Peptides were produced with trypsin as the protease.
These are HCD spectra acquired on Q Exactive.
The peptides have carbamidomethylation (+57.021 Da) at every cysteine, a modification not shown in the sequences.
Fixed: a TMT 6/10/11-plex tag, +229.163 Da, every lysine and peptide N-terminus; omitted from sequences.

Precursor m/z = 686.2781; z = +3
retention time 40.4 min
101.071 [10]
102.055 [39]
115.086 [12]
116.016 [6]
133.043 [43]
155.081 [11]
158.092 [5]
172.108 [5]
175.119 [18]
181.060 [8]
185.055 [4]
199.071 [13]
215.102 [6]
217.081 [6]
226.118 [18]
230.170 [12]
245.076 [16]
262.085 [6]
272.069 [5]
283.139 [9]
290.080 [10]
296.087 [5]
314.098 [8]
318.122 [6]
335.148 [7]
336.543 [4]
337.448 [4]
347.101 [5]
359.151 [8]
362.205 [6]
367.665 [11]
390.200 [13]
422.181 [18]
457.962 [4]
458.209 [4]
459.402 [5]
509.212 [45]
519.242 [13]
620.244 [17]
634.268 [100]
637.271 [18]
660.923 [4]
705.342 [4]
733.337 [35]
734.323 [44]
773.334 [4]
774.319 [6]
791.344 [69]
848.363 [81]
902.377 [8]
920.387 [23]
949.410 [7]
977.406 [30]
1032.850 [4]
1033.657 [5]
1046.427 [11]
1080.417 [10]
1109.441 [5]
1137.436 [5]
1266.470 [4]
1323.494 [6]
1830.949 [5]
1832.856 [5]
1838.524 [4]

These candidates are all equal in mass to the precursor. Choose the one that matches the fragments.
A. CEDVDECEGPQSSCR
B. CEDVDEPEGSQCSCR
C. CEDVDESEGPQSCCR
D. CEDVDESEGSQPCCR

Answer: A (CEDVDECEGPQSSCR).

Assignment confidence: 99%
Matched peaks:
m/z 175.119: y1
m/z 335.148: y2
m/z 422.181: y3
m/z 509.212: y4
m/z 637.271: y5
m/z 734.323: y6
m/z 367.665: y6++
m/z 791.344: y7
m/z 920.387: y8
m/z 1080.417: y9
m/z 390.200: b1
m/z 519.242: b2
m/z 634.268: b3
m/z 733.337: b4
m/z 848.363: b5
m/z 977.406: b6
m/z 1137.436: b7
m/z 1266.470: b8
m/z 1323.494: b9
m/z 158.092: y1-NH3
m/z 318.122: y2-NH3
m/z 620.244: y5-NH3
m/z 359.151: y6-NH3++
m/z 773.334: y7-H2O
m/z 774.319: y7-NH3
m/z 902.377: y8-H2O
m/z 362.205: a1
m/z 705.342: a4
m/z 949.410: a6
m/z 1109.441: a7
m/z 155.081: internal GP
m/z 215.102: internal DV
m/z 217.081: internal ED-CO
m/z 226.118: internal PQ
m/z 245.076: internal ED
m/z 262.085: internal EC-CO
m/z 272.069: internal EC-H2O
m/z 283.139: internal GPQ
m/z 290.080: internal EC
m/z 347.101: internal CEG
m/z 101.071: Q immonium
m/z 102.055: E immonium
m/z 133.043: C(cam) immonium
m/z 230.170: whole tag